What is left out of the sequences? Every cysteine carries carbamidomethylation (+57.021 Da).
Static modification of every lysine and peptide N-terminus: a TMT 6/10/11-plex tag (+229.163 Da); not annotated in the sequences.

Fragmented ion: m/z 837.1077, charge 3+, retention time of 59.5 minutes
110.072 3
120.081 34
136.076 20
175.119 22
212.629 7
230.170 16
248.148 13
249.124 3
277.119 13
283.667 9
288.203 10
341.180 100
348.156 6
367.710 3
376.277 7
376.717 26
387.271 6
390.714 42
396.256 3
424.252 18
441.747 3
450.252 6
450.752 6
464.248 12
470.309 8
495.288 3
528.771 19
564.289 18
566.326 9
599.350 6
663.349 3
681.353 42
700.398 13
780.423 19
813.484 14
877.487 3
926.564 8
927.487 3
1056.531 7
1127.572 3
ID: GHAADVFEAYTQLLTEM[Oxidation]VLR
ID confidence: 99%
Competing matches: none
Modified residues: oxidation on M17; Elemental formula: C109[13C]4H178N27[15N]O34S; Mass error: +5.1 ppm; Backbone bonds with an ion: 13 of 19; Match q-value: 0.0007; Source protein: E3 ubiquitin-protein ligase UBR4 (Ubr4, A2AN08); Protein positions: 3144-3163
Identified fragments:
110.072 3 imm. H
120.081 34 imm. F
136.076 20 imm. Y
175.119 22 y1
212.629 7 b2 2+
230.170 16 intact tag
248.148 13 b3 2+
249.124 3 FE-CO internal
277.119 13 FE internal
283.667 9 b4 2+
288.203 10 y2
341.180 100 b5 2+
348.156 6 FEA internal
367.710 3 ?
376.277 7 ?
376.717 26 ?
387.271 6 y3
390.714 42 b6 2+
396.256 3 a2
424.252 18 b2
441.747 3 ?
450.252 6 ?
450.752 6 ?
464.248 12 b7 2+
470.309 8 y4-CH4SO
495.288 3 b3
528.771 19 b8 2+
564.289 18 b9 2+
566.326 9 b4
599.350 6 y5-CH4SO
663.349 3 y5
681.353 42 b5
700.398 13 y6-CH4SO
780.423 19 b6
813.484 14 y7-CH4SO
877.487 3 y7
926.564 8 y8-CH4SO
927.487 3 b7
1056.531 7 b8
1127.572 3 b9

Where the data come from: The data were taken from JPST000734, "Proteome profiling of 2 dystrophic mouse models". Species: Mus musculus. The protease here was trypsin. Tandem mass spectra were obtained on Q Exactive by means of HCD fragmentation.